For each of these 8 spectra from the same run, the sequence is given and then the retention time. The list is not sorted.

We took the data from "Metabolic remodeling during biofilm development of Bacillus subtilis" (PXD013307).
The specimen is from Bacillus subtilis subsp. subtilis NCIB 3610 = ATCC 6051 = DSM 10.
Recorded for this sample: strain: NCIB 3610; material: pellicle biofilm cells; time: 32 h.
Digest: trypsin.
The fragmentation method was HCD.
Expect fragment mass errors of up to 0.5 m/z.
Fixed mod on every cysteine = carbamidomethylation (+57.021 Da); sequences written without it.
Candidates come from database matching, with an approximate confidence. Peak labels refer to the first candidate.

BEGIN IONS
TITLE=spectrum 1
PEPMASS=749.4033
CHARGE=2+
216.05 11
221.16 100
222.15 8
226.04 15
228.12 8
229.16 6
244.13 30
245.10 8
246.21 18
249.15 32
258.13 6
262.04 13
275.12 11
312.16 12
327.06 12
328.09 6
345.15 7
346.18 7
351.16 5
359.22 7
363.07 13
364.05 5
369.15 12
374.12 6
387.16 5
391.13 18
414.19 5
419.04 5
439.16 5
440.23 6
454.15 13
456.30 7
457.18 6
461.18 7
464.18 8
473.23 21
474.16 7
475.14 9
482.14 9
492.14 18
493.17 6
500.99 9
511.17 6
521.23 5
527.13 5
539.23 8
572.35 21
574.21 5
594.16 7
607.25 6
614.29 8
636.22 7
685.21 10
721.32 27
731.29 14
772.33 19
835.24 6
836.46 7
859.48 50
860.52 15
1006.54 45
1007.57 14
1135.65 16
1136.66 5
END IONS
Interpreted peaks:
246.21	y2 +VK
359.22	y3 +I
473.23	y4 +N
572.35	y5 +V
772.33	y7 +SI
859.48	y8 +S
1006.54	y9 +F
1135.65	y10 +E
249.15	b2 +TF
363.07	b3 +N
492.14	b4 +E
228.12	y2-H2O
456.30	y4-NH3
345.15	b3-H2O
346.18	b3-NH3
475.14	b4-NH3
221.16	a2
464.18	a4
493.17	b4 M+1
860.52	y8 M+1
1007.57	y9 M+1
1136.66	y10 M+1
Proposed sequence: TFNEFSSIVNIVK
P(correct): 0.99
Other contenders: nothing close
Eluted at 55.3 min

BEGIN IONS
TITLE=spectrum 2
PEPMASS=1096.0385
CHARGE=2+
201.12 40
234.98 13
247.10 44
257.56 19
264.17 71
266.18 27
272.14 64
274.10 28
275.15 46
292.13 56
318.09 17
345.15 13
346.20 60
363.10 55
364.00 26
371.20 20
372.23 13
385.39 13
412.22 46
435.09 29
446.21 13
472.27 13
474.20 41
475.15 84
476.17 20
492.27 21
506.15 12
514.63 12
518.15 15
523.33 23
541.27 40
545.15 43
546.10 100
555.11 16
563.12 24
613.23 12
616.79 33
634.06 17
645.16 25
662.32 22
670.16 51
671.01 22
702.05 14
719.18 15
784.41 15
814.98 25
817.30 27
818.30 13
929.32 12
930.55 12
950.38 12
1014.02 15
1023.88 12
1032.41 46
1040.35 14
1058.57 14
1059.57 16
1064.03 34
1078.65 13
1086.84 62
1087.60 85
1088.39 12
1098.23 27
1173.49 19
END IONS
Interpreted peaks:
275.15	y2 +KK
412.22	y3 +H
541.27	y4 +E
670.16	y5 +E
817.30	y6 +F
930.55	y7 +L
1058.57	y8 +Q
1173.49	y9 +D
814.98	y14^2
1032.41	y18^2
292.13	b2 +QY
363.10	b3 +A
492.27	b4 +E
563.12	b5 +A
662.32	b6 +V
719.18	b7 +G
274.10	b2-H2O
345.15	b3-H2O
474.20	b4-H2O
475.15	b4-NH3
545.15	b5-H2O
546.10	b5-NH3
645.16	b6-NH3
929.32	b9-H2O
264.17	a2
1086.84	precursor-H2O^2
476.17	b4-NH3 M+1
671.01	y5 M+1
818.30	y6 M+1
Proposed sequence: QYAEAVGLDADQLFEEHKK
P(correct): 0.99
Other contenders: nothing close
Eluted at 40.5 min

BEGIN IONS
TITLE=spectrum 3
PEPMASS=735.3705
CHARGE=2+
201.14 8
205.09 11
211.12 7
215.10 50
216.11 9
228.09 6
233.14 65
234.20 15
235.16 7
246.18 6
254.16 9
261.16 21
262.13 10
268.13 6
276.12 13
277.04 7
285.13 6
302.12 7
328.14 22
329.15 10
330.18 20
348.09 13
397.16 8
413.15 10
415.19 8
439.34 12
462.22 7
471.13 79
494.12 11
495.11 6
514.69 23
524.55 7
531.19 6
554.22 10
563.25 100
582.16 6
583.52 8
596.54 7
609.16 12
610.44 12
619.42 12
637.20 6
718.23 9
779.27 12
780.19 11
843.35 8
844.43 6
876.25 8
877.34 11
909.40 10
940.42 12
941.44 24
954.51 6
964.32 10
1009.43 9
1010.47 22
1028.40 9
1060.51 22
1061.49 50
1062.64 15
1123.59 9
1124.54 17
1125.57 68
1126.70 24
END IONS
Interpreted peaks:
582.16	y4
843.35	y6 +NM[+15.9949]
940.42	y7 +P
471.13	y7^2
1124.54	y9 +PS
563.25	y9^2
619.42	y10^2 +I
233.14	b2 +MT
1009.43	y8-H2O
1010.47	y8-NH3
215.10	b2-H2O
328.14	b3-H2O
609.16	b6-H2O
205.09	a2
415.19	a4
Proposed sequence: MTIPSPNM[+15.9949]LFFR
P(correct): 0.99
Other contenders: nothing close
Eluted at 55.6 min

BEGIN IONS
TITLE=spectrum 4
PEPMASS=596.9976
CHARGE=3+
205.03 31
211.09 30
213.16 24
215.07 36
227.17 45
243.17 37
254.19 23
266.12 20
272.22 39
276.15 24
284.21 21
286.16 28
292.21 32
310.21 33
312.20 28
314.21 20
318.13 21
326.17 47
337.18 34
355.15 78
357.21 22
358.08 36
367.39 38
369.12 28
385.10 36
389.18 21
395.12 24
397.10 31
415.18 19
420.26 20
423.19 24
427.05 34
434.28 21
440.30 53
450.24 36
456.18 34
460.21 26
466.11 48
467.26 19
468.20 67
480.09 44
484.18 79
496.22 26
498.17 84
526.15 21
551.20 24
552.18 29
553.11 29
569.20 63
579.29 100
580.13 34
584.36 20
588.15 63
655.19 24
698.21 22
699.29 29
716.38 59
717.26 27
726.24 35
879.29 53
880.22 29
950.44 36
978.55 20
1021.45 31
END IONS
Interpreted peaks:
276.15	y2 +EK
389.18	y3 +L
460.21	y4 +A
588.15	y5 +Q
716.38	y6 +Q
879.29	y7 +Y
440.30	y7^2
950.44	y8 +A
1021.45	y9 +A
227.17	b2 +IL
584.36	b5 +LED
420.26	b8^2 +LAA
456.18	b9^2 +A
699.29	y6-NH3
312.20	a3
717.26	y6 M+1
880.22	y7 M+1
Proposed sequence: ILLEDLAAAYQQALEK
P(correct): 0.99
Other contenders: nothing close
Eluted at 62.0 min

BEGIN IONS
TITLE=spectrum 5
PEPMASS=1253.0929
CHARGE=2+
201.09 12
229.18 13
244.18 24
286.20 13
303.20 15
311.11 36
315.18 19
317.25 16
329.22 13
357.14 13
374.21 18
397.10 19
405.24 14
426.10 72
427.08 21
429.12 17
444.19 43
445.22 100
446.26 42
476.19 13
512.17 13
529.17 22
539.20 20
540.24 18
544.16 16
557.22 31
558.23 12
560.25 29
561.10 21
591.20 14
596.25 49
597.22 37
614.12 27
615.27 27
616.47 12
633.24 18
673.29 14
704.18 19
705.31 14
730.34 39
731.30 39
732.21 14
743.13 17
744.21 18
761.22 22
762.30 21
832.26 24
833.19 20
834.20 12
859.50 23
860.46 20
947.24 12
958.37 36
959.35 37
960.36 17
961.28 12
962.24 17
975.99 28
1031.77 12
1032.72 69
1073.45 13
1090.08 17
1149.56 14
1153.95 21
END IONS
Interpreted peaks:
303.20	y2 +RK
374.21	y3 +A
445.22	y4 +A
560.25	y5 +D
673.29	y6 +L
730.34	y7 +G
859.50	y8 +E
958.37	y9 +V
1073.45	y10 +D
201.09	b2 +EA
329.22	b3 +Q
444.19	b4 +D
557.22	b5 +L
614.12	b6 +G
761.22	b7 +F
832.26	b8 +A
286.20	y2-NH3
357.14	y3-NH3
311.11	b3-H2O
426.10	b4-H2O
539.20	b5-H2O
596.25	b6-H2O
743.13	b7-H2O
744.21	b7-NH3
529.17	a5
446.26	y4 M+1
558.23	b5 M+1
Proposed sequence: EAQDLGFAEADPTSDVEGLDAARK
P(correct): 0.99
Other contenders: nothing close
Eluted at 41.2 min

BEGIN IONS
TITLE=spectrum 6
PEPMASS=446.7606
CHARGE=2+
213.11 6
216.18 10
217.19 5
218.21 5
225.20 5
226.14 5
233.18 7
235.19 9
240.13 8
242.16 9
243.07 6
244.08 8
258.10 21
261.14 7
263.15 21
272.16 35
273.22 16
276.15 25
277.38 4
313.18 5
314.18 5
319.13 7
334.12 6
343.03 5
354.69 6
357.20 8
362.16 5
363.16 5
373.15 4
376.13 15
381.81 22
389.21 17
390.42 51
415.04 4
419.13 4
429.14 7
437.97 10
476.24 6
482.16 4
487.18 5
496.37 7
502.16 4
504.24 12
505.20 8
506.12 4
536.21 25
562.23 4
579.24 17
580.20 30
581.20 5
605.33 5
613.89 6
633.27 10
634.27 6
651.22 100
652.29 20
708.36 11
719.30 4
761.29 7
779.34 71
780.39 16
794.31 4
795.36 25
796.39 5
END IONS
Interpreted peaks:
276.15	y2 +EK
389.21	y3 +I
536.21	y4 +F
651.22	y5 +D
779.34	y6 +K
390.42	y6^2
242.16	b2 +IK
357.20	b3 +D
504.24	b4 +F
258.10	y2-H2O
633.27	y5-H2O
761.29	y6-H2O
225.20	b2-NH3
487.18	b4-NH3
476.24	a4
437.97	precursor-H2O^2
652.29	y5 M+1
780.39	y6 M+1
Proposed sequence: IKDFIEK
P(correct): 0.99
Other contenders: nothing close
Eluted at 24.5 min

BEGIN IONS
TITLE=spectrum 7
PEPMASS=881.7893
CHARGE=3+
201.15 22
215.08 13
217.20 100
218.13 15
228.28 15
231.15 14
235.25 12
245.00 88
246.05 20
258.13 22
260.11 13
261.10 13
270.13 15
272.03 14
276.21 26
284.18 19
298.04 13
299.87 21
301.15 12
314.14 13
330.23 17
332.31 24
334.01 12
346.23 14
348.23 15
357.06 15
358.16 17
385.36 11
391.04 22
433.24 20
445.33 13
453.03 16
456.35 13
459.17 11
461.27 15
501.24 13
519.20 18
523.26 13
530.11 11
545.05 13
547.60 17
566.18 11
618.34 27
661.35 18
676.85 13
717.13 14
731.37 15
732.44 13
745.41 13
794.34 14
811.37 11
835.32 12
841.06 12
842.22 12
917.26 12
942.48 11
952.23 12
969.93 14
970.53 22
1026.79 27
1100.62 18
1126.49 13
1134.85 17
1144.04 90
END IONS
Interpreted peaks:
276.21	y2 +EK
391.04	y3 +D
519.20	y4 +K
618.34	y5 +V
731.37	y6 +I
841.06	y15^2
969.93	y17^2 +EE
1026.79	y18^2 +L
1144.04	y20^2 +SF
245.00	b2 +LM
358.16	b3 +I
445.33	b4 +S
258.13	y2-H2O
501.24	y4-H2O
217.20	a2
330.23	a3
Proposed sequence: LMISFLEEAGHHIAAYEIVKDEK
P(correct): 0.99
Other contenders: nothing close
Eluted at 51.8 min

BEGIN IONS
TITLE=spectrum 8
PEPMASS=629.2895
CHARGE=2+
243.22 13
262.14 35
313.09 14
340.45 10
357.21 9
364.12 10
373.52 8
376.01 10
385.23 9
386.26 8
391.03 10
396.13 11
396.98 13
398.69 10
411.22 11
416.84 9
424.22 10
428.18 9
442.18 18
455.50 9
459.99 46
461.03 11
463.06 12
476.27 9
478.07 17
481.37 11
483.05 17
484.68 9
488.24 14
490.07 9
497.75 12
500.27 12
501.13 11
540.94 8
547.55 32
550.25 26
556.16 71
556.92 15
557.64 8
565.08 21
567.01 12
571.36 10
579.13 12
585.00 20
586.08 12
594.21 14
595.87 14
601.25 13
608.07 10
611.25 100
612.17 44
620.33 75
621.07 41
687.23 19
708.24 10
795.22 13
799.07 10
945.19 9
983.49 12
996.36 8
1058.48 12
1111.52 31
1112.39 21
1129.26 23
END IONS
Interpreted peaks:
262.14	y2 +DQ
376.01	y4 +GG
463.06	y5 +S
550.25	y6 +S
687.23	y7 +H
945.19	y9 +EE
1058.48	y10 +L
1129.26	y11 +A
313.09	b3 +KAL
442.18	b4 +E
571.36	b5 +E
708.24	b6 +H
795.22	b7 +S
996.36	b10 +SGG
1111.52	b11 +D
424.22	b4-H2O
556.16	b11^2 or y11-H2O^2
620.33	precursor-H2O^2
621.07	precursor-NH3^2
1112.39	b11 M+1
Proposed sequence: KALEEHSSGGDQ
P(correct): 0.99
Other contenders: nothing close
Eluted at 13.8 min